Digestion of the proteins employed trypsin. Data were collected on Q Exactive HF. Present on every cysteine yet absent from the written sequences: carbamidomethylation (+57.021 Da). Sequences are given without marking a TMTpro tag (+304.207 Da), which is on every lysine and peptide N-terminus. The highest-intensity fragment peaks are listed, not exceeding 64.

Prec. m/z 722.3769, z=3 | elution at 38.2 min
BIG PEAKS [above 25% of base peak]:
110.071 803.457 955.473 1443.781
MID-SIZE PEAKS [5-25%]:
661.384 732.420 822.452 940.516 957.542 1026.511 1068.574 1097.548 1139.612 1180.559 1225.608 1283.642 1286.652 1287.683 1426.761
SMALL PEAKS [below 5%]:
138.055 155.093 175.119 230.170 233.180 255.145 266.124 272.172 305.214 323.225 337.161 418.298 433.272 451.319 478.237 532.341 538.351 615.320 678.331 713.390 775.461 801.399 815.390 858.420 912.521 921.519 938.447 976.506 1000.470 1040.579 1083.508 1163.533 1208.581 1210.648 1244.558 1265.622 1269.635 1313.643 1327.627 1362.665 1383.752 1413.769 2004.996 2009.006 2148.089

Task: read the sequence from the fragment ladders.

In neutral form, the 3+ precursor at m/z 722.3769 has a mass of 2164.109 Da.

y-ion series, C-terminus onward, starting at 19.018 (water plus a proton):
y1 175.119: +156.101 = R
y2 272.172: +97.053 = P
y ion 615.320: +343.148 = an unassigned stretch
y ion 801.399: +186.079 = W
y ion 858.420: +57.021 = G
y ion 955.473: +97.053 = P
y ion 1026.511: +71.038 = A
y ion 1097.548: +71.037 = A
y ion 1225.608: +128.060 = Q
y ion 1362.665: +137.057 = H
MH+ minus the last y ion: 802.45 = an unassigned stretch

b series (read from the N-terminus; start 1.007, a proton):
b ion 433.272: +432.265 = a gap that may be Q, or A + G, after taking off the terminal +304.21 (this step gives no order)
b ion 532.341: +99.069 = V
b ion 661.384: +129.043 = E
b ion 732.420: +71.036 = A
b ion 803.457: +71.037 = A
b ion 940.516: +137.059 = H
b ion 1068.574: +128.058 = Q
b ion 1139.612: +71.038 = A
b ion 1210.648: +71.036 = A

So far the sequence reads [432.265 Da]VEAAHQAAPGW[343.148 Da]PR, with masses in place of the unread parts.

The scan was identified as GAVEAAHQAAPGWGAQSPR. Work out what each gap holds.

432.265 = [+304.2071]-GA (calculated 432.266)
343.148 = GAQS (calculated 343.149)
Whole peptide: calculated 2164.110 Da, measured 2164.109.

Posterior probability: 99%
Assignments: 955.473 y9 | 803.457 b6 | 110.071 immonium H | 1097.548 y11 | 1068.574 b8 | 732.420 b5 | 1026.511 y10 | 1225.608 y12 | 1139.612 b9 | 940.516 b7 | 661.384 b4 | 912.521 a7 | 1210.648 b10 | 1208.581 y12-NH3 | 1362.665 y13 | 858.420 y8 | 532.341 b3 | 175.119 y1 | 1040.579 a8 | 938.447 y9-NH3 | 615.320 y6 | 266.124 internal HQ | 433.272 b2 | 305.214 whole tag | 775.461 a6 | 801.399 y7 | 272.172 y2 | 255.145 y2-NH3 | 337.161 internal AHQ | 478.237 y9^2